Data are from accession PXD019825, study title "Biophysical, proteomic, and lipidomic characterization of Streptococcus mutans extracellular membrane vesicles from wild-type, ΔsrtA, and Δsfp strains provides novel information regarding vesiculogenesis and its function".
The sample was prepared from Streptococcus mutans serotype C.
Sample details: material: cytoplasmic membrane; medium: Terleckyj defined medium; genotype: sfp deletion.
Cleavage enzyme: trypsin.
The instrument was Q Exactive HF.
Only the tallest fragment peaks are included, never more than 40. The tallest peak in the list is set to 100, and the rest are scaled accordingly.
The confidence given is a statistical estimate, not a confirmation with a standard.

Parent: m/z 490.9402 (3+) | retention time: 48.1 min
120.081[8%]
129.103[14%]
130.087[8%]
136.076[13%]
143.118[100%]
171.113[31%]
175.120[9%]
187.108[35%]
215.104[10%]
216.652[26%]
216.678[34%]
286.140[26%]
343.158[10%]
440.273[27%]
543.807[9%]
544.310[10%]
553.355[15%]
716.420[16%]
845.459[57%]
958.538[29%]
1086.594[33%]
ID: GLDVGAIEYIHKR - firm
Modifications: none
Formula: C66H107N19O19
Monoisotopic mass: 1469.7991 Da
Precursor error: -0.2 ppm
Matched intensity: 81%
From protein: ABC transporter ATP-binding protein (IGS65_002670, A0AAX1K4I4)
Protein positions: 432-444
Protein's organism: Streptococcus mutans
Observed mass: 1469.799 Da
Residues the ladder does not order: G1-L2, G5-A6, H11-K12
Interpreted peaks:
ion	m/z
a2	143.118
y6	845.459
internal DV-28	187.108
y9	1086.594
b2	171.113
y7	958.538
y3	440.273
b3	286.140
y5	716.420
y4	553.355
Imm-Y	136.076
internal DV	215.104
y9(2+) 13C	544.310
y1	175.120
y9(2+)	543.807